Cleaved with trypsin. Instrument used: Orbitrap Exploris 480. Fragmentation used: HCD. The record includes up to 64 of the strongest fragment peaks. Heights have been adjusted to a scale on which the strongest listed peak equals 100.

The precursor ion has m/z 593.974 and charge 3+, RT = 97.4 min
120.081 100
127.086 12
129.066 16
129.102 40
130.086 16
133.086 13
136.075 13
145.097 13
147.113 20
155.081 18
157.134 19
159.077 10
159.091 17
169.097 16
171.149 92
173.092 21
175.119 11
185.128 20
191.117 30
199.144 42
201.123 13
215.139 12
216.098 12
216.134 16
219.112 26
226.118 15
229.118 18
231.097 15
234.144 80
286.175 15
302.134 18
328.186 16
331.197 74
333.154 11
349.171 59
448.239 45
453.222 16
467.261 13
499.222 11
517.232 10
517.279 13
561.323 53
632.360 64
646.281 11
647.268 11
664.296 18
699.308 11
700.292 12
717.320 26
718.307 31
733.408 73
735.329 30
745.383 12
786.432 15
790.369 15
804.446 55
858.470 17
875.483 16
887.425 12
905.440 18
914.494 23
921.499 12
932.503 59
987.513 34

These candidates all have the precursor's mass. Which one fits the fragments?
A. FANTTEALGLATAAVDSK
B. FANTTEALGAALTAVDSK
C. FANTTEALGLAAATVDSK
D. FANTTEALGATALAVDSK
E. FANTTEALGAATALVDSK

FANTTEALGAATALVDSK, labeled E.

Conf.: 0.99
Annotation: {"imm. F": 120.08, "internal-GA": 129.07, "y1-H2O": 129.10, "y1-NH3": 130.09, "internal-AT-CO": 145.10, "y1": 147.11, "internal-AT-H2O": 155.08, "internal-AL-CO": 157.13, "internal-AT": 173.09, "internal-AL": 185.13, "a2": 191.12, "internal-NT": 216.10, "y2-H2O": 216.13, "b2": 219.11, "internal-TE": 231.10, "y2": 234.14, "internal-TAL": 286.18, "internal-TEA": 302.13, "internal-LVD": 328.19, "b3": 333.15, "y3": 349.17, "y4": 448.24, "y5": 561.32, "y6": 632.36, "b6-H2O": 646.28, "b6-NH3": 647.27, "b6": 664.30, "b7-H2O": 717.32, "b7-NH3": 718.31, "y7": 733.41, "b7": 735.33, "y8-H2O": 786.43, "y8": 804.45, "y9": 875.48, "b9-H2O": 887.43, "b9": 905.44, "y10-H2O": 914.49, "y10": 932.50}